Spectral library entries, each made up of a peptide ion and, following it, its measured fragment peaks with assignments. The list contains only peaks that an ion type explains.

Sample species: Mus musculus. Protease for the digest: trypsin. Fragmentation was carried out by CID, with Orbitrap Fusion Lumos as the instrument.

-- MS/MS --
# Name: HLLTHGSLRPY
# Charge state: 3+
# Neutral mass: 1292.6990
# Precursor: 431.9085
223.156		7 (a2)
251.151		16 (b2)
279.135		7 (y2)
292.670		5 (b5-H2O^2+)
301.675		34 (b5^2+)
330.186		16 (b6^2+)
373.703		10 (b7^2+)
406.215		3 (y7-H2O^2+)
414.245		3 (GSLR internal)
415.221		12 (y7^2+)
425.905		100 (precursor-H2O^3+)
435.237		3 (y3)
447.273		13 (b4-H2O)
465.284		9 (b4)
465.746		5 (y8^2+)
499.781		5 (b9-NH3^2+)
508.296		4 (b9^2+)
508.797		4 (b9^2+ iso1)
513.282		4 (y9-H2O^2+)
522.287		36 (y9^2+)
548.320		8 (y4)
569.823		5 (y10-H2O^2+)
578.830		42 (y10^2+)
635.354		15 (y5)
674.365		3 (y6-H2O)
692.375		62 (y6)
How sure: secure